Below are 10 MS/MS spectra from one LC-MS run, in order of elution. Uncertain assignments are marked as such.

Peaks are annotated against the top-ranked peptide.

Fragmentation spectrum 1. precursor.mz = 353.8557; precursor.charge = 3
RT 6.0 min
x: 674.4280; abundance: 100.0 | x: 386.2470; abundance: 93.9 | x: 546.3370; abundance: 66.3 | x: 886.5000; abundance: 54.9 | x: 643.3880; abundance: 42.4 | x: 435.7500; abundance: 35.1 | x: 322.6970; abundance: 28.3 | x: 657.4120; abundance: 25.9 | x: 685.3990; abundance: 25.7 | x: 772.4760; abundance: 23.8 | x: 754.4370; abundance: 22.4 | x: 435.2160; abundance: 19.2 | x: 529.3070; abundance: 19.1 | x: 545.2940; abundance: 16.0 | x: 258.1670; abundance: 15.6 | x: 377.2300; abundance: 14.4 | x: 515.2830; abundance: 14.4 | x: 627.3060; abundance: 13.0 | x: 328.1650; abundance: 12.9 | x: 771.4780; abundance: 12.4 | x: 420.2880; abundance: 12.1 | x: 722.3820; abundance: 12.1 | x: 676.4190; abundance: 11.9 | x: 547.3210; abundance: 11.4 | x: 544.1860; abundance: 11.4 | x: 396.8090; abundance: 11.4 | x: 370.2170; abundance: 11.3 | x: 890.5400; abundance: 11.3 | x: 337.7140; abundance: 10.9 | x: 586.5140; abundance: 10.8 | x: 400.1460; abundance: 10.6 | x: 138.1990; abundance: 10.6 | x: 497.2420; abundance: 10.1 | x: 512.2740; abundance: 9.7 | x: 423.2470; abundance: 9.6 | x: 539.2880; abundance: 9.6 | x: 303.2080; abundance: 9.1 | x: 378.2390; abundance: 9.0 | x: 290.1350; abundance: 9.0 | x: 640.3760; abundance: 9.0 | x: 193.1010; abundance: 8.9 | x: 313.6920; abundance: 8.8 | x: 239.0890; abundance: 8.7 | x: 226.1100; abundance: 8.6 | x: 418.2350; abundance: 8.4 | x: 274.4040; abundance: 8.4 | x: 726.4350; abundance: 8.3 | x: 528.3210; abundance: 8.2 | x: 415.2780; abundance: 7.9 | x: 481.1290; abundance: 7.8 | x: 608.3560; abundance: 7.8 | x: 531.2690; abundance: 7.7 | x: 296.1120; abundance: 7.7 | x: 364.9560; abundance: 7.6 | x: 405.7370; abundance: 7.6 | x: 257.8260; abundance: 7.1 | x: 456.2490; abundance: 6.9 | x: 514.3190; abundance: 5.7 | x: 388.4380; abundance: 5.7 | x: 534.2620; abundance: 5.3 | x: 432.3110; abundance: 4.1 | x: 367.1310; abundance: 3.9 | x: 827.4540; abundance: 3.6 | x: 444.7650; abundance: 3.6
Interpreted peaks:
y(4) 546.3370
y(5) +K 674.4280
y(5)^2 337.7140
y(6) +P 771.4780
y(6)^2 386.2470
y(7) +D 886.5000
y(4)-18 528.3210
y(4)-17 529.3070
y(5)-17 657.4120
Leading candidate: (+42.01)-MDPKDRKK
Confidence: 85%
Mass error: -8.5 ppm | Taxon: Mus musculus | Precursor neutral mass: 1058.545 Da | Order not fixed by the main ion series: D5-K8

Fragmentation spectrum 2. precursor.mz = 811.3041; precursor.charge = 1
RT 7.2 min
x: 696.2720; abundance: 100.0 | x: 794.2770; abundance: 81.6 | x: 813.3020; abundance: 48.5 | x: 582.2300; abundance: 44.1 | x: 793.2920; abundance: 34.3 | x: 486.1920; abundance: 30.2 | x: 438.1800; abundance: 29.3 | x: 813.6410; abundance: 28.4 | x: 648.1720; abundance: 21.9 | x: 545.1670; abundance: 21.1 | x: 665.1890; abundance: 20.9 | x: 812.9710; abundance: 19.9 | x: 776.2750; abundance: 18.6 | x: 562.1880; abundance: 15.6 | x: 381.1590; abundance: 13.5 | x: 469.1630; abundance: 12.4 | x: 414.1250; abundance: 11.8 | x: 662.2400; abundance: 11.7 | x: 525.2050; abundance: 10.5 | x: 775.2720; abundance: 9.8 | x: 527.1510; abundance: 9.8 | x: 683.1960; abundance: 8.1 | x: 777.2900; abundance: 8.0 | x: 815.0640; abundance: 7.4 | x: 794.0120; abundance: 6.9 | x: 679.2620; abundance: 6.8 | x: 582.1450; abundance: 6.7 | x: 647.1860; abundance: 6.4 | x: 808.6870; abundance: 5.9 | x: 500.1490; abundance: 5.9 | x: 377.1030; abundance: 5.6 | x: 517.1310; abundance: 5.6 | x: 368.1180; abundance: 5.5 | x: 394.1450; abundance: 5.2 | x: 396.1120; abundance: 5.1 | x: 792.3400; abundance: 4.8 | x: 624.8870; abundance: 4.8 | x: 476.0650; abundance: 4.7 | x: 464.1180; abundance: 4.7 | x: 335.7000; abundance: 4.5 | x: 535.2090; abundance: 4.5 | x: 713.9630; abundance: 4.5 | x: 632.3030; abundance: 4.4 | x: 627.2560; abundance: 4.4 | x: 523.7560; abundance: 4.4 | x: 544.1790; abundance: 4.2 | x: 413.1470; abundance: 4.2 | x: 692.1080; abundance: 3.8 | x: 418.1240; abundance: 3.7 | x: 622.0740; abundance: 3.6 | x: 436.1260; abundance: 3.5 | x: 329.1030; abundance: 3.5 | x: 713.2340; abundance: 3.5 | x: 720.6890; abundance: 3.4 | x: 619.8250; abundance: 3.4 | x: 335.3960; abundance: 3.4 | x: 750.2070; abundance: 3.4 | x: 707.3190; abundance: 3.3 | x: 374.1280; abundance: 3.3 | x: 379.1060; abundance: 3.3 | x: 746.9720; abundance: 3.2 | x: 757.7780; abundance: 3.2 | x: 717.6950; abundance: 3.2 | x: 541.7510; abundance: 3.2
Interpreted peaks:
y(3) +MCK 381.1590
y(4) +G 438.1800
y(5) +S 525.2050
y(6) +G 582.2300
y(7) +N 696.2720
b(4) 374.1280
b(6) +GM 562.1880
b(7) +C 665.1890
b(5)-17 414.1250
b(6)-18 544.1790
b(6)-17 545.1670
b(7)-18 647.1860
b(7)-17 648.1720
parent-18 793.2920
parent-17 794.2770
internal SGMC 379.1060
Leading candidate: DNGSGMCK
Confidence: 95%
Mass error: -3.9 ppm | Precursor neutral mass: 810.297 Da | Order not fixed by the main ion series: none

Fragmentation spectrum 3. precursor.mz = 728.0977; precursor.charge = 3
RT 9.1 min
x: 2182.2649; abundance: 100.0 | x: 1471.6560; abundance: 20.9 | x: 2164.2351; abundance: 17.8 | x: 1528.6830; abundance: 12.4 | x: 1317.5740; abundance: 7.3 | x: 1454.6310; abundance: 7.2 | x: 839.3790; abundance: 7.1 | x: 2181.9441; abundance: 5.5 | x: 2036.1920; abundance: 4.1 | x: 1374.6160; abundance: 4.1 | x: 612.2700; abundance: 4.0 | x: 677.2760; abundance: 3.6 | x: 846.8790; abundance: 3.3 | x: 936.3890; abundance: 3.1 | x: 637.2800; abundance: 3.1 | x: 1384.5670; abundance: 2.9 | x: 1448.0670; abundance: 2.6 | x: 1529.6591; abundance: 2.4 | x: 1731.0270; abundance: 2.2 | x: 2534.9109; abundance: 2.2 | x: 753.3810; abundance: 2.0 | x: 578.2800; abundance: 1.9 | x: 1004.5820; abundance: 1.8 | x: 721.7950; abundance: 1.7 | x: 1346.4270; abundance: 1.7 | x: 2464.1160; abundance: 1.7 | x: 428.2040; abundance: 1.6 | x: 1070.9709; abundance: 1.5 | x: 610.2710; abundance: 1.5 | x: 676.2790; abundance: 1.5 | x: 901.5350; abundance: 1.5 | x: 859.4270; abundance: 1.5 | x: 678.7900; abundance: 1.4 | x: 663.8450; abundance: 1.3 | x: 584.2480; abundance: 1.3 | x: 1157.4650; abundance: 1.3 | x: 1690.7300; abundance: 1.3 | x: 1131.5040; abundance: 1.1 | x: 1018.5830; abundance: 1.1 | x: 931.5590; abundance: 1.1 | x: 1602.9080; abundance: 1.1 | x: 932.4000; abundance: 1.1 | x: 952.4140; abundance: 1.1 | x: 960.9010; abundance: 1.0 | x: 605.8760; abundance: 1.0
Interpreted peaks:
b(6) 753.3810
b(13) 1602.9080
b(14) +K 1731.0270
b(15)^2 +A 901.5350
b(17) +SF 2036.1920
b(17)^2 1018.5830
parent 2182.2649
Leading candidate: NWRPAQPLKNRKIKASFK
Confidence: 90%
Mass error: +3.0 ppm | Taxon: Mus musculus | Precursor neutral mass: 2181.271 Da | Order not fixed by the main ion series: N1-Q6, P7-I13, S16-F17

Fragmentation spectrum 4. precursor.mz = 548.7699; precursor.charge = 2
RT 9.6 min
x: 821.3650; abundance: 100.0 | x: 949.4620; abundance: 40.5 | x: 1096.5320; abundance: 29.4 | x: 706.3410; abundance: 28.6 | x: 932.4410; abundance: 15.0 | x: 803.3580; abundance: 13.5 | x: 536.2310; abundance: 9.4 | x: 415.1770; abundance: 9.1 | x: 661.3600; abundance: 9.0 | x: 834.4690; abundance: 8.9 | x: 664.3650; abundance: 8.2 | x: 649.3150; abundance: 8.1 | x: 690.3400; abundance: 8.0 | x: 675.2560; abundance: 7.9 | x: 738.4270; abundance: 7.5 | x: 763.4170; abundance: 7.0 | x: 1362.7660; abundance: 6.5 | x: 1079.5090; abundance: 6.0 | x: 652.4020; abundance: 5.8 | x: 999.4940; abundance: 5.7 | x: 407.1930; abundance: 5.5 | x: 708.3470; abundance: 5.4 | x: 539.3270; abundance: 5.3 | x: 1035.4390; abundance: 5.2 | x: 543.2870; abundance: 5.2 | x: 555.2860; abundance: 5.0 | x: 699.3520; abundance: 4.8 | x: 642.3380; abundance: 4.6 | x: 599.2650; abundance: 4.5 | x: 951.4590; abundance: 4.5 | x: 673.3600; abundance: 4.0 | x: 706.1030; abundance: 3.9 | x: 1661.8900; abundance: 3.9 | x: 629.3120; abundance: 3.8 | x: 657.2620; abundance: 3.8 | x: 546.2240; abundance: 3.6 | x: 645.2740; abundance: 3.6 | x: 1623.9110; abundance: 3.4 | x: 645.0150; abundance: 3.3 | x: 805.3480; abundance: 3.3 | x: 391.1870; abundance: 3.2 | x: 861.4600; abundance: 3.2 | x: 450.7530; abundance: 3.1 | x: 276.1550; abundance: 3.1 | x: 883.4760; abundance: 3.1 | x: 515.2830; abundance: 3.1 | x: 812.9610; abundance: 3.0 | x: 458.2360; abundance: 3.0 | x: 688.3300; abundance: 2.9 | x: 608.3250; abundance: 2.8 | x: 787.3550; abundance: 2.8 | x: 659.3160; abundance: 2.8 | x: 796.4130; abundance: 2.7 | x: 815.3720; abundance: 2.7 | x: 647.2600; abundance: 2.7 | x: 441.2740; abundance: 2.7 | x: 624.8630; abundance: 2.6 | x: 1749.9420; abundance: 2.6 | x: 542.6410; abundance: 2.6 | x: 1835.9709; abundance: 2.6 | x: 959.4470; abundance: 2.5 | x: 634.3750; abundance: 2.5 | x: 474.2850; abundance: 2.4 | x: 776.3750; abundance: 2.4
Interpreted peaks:
y(2) +EK 276.1550
y(3) +M 407.1930
y(4) +E 536.2310
y(5) +L 649.3150
y(6) +G 706.3410
y(7) +D 821.3650
y(8) +K 949.4620
b(3) +FKD 391.1870
b(6) +GLE 690.3400
y(6)-18 688.3300
y(7)-18 803.3580
y(8)-17 932.4410
b(5)-18 543.2870
parent 1096.5320
internal DGLE 415.1770
Leading candidate: FKDGLEMEK
Confidence: 99%
Mass error: -1.6 ppm | Taxon: Mus musculus | Precursor neutral mass: 1095.525 Da | Order not fixed by the main ion series: E8-K9

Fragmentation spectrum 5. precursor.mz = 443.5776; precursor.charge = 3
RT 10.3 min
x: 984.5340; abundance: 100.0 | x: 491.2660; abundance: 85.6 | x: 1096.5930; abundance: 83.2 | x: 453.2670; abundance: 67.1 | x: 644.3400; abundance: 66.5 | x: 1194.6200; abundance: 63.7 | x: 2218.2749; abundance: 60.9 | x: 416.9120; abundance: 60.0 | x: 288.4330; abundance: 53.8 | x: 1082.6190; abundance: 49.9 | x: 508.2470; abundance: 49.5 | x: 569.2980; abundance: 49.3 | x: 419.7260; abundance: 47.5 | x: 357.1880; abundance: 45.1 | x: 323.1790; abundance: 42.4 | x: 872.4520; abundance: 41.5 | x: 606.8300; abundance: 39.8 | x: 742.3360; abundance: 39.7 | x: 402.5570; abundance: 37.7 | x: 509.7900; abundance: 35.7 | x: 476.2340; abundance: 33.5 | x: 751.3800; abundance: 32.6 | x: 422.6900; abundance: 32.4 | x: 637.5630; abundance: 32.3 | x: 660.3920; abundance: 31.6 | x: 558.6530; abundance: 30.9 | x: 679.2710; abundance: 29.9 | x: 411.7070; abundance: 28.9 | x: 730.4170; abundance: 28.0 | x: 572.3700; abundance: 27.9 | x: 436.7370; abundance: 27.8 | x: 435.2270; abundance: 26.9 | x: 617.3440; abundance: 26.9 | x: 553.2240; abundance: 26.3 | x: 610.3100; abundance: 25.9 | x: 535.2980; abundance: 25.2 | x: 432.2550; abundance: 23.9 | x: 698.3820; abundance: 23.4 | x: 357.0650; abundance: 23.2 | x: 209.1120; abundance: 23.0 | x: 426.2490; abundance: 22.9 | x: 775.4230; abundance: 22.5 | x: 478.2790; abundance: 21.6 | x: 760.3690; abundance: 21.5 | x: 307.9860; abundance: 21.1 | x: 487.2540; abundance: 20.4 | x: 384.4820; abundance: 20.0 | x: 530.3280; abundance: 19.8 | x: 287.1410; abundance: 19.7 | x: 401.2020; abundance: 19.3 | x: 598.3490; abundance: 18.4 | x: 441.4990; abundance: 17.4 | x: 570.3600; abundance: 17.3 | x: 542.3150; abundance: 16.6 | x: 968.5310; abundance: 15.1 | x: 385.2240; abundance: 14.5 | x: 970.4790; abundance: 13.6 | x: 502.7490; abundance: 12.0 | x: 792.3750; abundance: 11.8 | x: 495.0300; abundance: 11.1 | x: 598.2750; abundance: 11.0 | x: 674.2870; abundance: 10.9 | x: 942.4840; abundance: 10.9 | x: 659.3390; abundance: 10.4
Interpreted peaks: -
Leading candidate: not identified
Precursor neutral mass: 1327.711 Da

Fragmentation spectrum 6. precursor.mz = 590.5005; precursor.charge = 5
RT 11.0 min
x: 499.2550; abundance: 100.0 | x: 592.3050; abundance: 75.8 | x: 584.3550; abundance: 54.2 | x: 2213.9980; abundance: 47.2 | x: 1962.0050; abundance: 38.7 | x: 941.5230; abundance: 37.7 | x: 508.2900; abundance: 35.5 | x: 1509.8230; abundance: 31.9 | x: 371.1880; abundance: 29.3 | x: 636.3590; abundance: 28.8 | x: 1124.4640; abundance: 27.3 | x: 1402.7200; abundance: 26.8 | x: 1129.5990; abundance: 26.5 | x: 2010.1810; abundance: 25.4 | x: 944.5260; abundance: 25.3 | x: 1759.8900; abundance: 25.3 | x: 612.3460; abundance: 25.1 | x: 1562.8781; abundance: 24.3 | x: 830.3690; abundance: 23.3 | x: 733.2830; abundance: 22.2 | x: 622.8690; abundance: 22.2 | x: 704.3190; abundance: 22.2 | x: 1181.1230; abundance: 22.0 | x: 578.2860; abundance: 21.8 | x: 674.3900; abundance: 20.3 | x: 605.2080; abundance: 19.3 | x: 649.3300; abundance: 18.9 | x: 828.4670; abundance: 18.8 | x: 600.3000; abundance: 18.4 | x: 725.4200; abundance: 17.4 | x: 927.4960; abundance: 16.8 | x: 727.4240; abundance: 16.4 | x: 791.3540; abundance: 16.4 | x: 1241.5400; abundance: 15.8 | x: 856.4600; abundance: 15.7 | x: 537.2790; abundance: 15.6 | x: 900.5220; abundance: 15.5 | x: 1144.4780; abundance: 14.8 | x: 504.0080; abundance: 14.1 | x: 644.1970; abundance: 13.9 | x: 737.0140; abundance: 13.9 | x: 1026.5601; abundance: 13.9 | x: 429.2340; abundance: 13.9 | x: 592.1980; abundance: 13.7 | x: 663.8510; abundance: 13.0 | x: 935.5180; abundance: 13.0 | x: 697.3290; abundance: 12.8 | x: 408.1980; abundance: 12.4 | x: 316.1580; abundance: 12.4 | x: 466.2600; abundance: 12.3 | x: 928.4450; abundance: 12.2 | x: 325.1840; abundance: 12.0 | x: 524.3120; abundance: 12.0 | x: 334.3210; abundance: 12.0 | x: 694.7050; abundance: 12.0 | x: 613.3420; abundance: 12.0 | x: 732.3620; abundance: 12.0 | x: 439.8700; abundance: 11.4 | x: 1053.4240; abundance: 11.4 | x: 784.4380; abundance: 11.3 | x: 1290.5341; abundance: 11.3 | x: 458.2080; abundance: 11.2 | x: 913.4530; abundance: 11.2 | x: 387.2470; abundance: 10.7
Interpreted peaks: -
Leading candidate: unidentified
Precursor neutral mass: 2947.466 Da

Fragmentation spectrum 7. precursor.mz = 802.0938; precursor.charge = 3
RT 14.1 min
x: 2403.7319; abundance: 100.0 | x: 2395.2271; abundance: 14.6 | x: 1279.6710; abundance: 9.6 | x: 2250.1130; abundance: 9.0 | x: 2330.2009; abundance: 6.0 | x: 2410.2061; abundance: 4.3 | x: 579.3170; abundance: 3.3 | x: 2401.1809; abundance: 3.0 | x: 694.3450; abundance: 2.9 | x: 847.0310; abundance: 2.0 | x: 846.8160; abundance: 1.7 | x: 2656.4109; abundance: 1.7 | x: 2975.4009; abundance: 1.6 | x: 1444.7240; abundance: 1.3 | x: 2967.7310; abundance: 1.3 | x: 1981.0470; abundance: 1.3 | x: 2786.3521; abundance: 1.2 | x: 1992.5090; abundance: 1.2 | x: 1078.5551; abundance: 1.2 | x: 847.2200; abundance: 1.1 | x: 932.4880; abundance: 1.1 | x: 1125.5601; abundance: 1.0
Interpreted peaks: -
Leading candidate: unidentified
Precursor neutral mass: 2403.260 Da

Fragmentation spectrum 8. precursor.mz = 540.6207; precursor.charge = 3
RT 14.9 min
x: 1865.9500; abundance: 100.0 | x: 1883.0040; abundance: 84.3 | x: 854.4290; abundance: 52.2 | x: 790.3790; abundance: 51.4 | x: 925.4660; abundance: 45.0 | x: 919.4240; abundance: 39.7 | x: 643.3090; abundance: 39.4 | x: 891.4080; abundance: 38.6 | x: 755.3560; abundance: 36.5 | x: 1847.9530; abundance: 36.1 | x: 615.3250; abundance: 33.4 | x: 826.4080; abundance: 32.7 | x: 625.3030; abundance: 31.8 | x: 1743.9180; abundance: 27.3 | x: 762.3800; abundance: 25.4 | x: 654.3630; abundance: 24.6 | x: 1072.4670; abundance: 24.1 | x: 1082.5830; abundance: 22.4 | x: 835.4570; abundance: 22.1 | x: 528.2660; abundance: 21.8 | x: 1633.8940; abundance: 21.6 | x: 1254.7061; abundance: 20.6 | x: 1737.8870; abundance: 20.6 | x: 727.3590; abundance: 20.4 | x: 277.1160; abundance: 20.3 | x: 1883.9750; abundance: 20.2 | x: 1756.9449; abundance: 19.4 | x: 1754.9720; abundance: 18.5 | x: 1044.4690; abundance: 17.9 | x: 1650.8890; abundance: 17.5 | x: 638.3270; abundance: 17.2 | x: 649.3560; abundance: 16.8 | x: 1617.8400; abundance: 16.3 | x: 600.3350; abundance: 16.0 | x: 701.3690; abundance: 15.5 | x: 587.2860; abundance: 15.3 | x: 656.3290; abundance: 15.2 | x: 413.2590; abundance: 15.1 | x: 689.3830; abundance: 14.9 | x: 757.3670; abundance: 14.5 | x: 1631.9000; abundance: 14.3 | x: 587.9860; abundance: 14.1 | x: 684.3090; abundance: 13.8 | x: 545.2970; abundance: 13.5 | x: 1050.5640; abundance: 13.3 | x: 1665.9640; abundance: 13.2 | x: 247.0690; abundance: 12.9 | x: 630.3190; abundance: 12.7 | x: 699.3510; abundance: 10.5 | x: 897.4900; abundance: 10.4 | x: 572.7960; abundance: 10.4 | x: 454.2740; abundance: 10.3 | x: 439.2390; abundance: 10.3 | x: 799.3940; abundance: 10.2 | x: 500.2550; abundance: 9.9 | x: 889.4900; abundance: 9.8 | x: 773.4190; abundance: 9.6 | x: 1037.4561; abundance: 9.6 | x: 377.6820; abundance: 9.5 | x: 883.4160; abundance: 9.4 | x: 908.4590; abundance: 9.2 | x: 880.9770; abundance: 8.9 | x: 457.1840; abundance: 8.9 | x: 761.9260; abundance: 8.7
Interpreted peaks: -
Leading candidate: no reliable match
Precursor neutral mass: 1618.840 Da

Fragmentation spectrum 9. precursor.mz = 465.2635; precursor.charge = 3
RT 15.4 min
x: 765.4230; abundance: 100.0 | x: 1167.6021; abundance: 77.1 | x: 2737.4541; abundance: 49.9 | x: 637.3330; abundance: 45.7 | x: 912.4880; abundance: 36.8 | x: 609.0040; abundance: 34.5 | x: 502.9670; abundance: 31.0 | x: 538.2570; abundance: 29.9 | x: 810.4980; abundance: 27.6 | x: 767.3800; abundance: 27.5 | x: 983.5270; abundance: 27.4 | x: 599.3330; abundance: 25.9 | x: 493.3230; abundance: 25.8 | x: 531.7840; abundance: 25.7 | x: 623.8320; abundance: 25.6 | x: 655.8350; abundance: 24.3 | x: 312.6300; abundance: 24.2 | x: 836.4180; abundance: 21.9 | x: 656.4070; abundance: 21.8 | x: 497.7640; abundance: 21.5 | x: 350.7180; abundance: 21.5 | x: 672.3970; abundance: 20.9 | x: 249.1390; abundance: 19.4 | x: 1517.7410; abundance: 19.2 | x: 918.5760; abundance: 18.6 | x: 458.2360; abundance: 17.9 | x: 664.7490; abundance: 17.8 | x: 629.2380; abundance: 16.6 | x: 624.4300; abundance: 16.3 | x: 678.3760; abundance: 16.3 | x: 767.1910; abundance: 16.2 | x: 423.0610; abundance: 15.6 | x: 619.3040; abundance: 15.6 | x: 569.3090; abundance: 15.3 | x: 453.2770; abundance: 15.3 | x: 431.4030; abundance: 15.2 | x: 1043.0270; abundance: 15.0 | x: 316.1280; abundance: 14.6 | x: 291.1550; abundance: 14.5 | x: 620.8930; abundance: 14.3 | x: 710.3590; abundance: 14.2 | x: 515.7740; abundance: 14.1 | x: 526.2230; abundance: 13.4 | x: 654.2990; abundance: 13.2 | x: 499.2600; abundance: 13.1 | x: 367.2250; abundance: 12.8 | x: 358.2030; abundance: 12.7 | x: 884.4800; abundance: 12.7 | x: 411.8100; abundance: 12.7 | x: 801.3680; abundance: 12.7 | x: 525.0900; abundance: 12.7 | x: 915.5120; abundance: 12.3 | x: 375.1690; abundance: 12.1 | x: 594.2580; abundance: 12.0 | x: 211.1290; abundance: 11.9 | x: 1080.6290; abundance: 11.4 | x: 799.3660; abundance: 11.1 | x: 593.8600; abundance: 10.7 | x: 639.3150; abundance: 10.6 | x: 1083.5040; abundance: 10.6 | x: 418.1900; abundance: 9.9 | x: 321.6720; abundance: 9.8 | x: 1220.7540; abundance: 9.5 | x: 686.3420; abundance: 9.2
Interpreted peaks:
y(4) 538.2570
y(5) +V 637.3330
y(6) +K 765.4230
y(7) +F 912.4880
y(8) +A 983.5270
y(10) +SP 1167.6021
y(9)-18^2 531.7840
Leading candidate: ILSPAFKVREFS
Confidence: 98%
Mass error: -5.6 ppm | Precursor neutral mass: 1392.769 Da | Order not fixed by the main ion series: S3-P4, R9-S12

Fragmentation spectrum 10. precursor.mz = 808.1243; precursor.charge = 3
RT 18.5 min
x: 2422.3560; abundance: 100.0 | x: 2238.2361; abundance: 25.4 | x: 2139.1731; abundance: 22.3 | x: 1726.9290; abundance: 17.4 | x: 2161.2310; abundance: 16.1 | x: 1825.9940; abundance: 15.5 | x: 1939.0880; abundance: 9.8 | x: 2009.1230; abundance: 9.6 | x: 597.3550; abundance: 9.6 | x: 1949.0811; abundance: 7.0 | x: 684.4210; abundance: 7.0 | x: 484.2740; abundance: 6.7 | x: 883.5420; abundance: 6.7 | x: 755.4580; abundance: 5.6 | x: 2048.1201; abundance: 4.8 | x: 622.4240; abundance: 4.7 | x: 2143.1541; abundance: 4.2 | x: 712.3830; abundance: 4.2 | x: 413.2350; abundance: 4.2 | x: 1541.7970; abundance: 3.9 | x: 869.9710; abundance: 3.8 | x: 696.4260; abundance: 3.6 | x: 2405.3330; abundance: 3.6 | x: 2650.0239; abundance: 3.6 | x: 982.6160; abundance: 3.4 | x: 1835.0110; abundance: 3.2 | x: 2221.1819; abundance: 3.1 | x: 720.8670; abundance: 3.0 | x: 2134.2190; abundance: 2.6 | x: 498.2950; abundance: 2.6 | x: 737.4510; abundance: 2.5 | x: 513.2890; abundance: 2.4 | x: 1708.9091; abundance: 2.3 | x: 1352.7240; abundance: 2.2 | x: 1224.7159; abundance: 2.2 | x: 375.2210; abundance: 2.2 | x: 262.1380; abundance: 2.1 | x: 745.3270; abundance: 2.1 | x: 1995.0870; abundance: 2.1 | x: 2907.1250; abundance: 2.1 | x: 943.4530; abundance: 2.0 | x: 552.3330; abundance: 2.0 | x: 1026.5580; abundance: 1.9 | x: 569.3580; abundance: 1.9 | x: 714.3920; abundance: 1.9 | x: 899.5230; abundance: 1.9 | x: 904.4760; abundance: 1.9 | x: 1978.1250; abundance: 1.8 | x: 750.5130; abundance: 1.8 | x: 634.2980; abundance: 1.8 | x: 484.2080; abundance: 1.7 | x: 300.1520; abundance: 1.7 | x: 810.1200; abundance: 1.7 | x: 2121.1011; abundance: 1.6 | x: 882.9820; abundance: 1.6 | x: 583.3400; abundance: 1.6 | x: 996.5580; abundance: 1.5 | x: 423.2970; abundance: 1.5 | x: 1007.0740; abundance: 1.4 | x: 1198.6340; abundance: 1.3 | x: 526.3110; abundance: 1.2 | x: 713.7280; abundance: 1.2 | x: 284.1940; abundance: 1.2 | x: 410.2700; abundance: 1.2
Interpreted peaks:
y(2) +KD 262.1380
y(3) +L 375.2210
y(6) +PLV 684.4210
y(7) +A 755.4580
y(8) +K 883.5420
y(9) +V 982.6160
y(11) +NQ 1224.7159
y(14) +DMA 1541.7970
y(16) +GK 1726.9290
y(17) +V 1825.9940
y(18) +L 1939.0880
y(20) +EA 2139.1731
y(20)^3 713.7280
y(21) +V 2238.2361
b(3) +AIV 284.1940
b(4) +E 413.2350
b(5) +A 484.2740
b(6) +L 597.3550
b(7) +V 696.4260
b(10) +GKD 996.5580
b(12) +MA 1198.6340
b(14)^2 +NQ 720.8670
b(17)^2 +VKA 869.9710
b(19) +PL 1949.0811
b(20) +V 2048.1201
b(21) +L 2161.2310
y(5)-18 569.3580
y(7)-18 737.4510
y(16)-18 1708.9091
y(21)-17 2221.1819
parent 2422.3560
internal VEA 300.1520
internal KAPL 410.2700
Leading candidate: AIVEALVGKDMANQVKAPLVLKD
Confidence: 99%
Mass error: -6.4 ppm | Taxon: Mus musculus | Precursor neutral mass: 2421.351 Da | Order not fixed by the main ion series: A1-I2, G8-K9, M11-A12, N13-Q14, P18-L19, K22-D23

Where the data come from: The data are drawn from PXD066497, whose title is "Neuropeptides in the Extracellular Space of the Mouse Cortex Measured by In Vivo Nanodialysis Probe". The sample analysed here came from Mus musculus. Neuropeptides in the extracellular space of mouse primary somatosensory cortex were sampled in vivo with a membrane-free silicon nanodialysis probe and analysed by LC-MS (DDA-PASEF discovery, PRM-PASEF targeted). Somatosensory cortex tissue extracts were analysed by DDA to build a spectral library and to compare peptides with local mRNA expression. The samples were not digested with a protease. Mass spectrometer: timsTOF Pro.